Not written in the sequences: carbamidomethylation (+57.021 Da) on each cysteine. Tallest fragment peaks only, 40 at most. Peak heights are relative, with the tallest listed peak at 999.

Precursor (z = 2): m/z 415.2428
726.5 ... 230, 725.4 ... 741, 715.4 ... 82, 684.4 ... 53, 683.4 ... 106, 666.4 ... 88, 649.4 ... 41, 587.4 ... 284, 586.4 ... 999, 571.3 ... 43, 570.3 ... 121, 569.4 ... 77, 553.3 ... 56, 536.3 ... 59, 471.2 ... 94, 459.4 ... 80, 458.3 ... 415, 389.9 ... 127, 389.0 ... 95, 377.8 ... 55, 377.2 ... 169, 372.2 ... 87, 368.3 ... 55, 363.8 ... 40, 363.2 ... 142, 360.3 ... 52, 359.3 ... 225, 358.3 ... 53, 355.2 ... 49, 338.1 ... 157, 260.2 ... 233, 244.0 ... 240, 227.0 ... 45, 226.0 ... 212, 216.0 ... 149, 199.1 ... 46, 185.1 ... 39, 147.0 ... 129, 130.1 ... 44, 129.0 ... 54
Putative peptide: NEQVVLK (confident, 99%)
Mods: none
Calculated mass: 828.4705 Da
Bonds covered: 6 of 6
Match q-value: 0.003
From protein: PB1 domain-containing protein (mhp683, Q5ZZM4)
Protein's organism: Mesomycoplasma hyopneumoniae
Assigned peaks: 586.4 -> y5, 458.3 -> y4, 587.4 -> y5 13C, 244.0 -> b2, 260.2 -> y2, 359.3 -> y3, 226.0 -> b2-H2O, 216.0 -> a2, 147.0 -> y1, 570.3 -> b5, 683.4 -> b6, 471.2 -> b4, 666.4 -> b6-NH3, 372.2 -> b3, 715.4 -> y6, 459.4 -> y4 13C, 569.4 -> y5-NH3, 553.3 -> b5-NH3, 129.0 -> y1-H2O, 358.3 -> y6++, 684.4 -> b6 13C, 360.3 -> y3 13C, 355.2 -> b3-NH3, 571.3 -> b5 13C

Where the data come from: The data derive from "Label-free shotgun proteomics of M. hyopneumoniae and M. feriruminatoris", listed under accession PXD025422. Organisms in this study: Mesomycoplasma hyopneumoniae 232 and Mycoplasma feriruminatoris. Experimental condition: strain: 232; material: cells; medium: Hayflick medium without glucose with 0.5% sodium pyruvate; time: 48 h growth. The protease here was trypsin. Instrument used: LTQ Orbitrap Velos. Fragmentation used: CID. Fragments were measured at unit resolution, so match them within 0.5 m/z.